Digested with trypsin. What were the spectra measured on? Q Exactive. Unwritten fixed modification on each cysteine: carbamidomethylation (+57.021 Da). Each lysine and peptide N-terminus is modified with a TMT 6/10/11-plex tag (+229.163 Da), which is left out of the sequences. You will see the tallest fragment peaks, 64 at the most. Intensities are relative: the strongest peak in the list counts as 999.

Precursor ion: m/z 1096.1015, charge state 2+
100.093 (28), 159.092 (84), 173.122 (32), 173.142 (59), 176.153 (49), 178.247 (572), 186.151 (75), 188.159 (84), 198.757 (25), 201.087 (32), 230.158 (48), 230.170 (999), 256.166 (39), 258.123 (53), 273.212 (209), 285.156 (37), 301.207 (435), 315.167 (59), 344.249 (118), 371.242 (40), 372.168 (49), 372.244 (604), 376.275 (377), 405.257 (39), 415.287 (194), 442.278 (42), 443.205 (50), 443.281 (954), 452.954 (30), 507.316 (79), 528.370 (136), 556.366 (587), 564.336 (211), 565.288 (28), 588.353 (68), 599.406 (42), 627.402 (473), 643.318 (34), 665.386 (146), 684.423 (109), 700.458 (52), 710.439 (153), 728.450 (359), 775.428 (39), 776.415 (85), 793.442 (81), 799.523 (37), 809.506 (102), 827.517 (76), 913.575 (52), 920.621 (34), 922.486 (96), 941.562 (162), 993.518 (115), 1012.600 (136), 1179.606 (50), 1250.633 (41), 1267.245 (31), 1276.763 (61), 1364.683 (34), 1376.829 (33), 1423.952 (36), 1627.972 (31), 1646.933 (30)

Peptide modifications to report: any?
No, none.

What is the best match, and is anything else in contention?
AAALATVNAWAEQTGMK
Estimated probability: 0.99

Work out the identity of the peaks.
376.275 is y1 +K, 507.316 is y2 +M, 564.336 is y3 +G, 665.386 is y4 +T, 793.442 is y5 +Q, 922.486 is y6 +E, 993.518 is y7 +A, 1179.606 is y8 +W, 1250.633 is y9 +A, 1364.683 is y10 +N, 301.207 is b1 +A, 372.244 is b2 +A, 443.281 is b3 +A, 556.366 is b4 +L, 627.402 is b5 +A, 728.450 is b6 +T, 827.517 is b7 +V, 941.562 is b8 +N, 1012.600 is b9 +A, 775.428 is y5-H2O, 776.415 is y5-NH3, 710.439 is b6-H2O, 809.506 is b7-H2O, 273.212 is a1, 344.249 is a2, 415.287 is a3, 528.370 is a4, 599.406 is a5, 700.458 is a6, 799.523 is a7, 201.087 is internal AE, 256.166 is internal AAL, 258.123 is internal AW, 285.156 is internal VNA, 315.167 is internal TVN, 372.168 is internal NAW, 443.205 is internal NAWA, 159.092 is imm. W, 230.170 is intact tag

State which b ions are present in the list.
b1, b2, b3, b4, b5, b6, b7, b8 and b9.

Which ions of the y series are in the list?
y1, y2, y3, y4, y5, y6, y7, y8, y9 and y10.

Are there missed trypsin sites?
There are none.

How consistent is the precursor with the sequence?
The calculated value is m/z 1096.1009, and the resulting error is +0.5 ppm.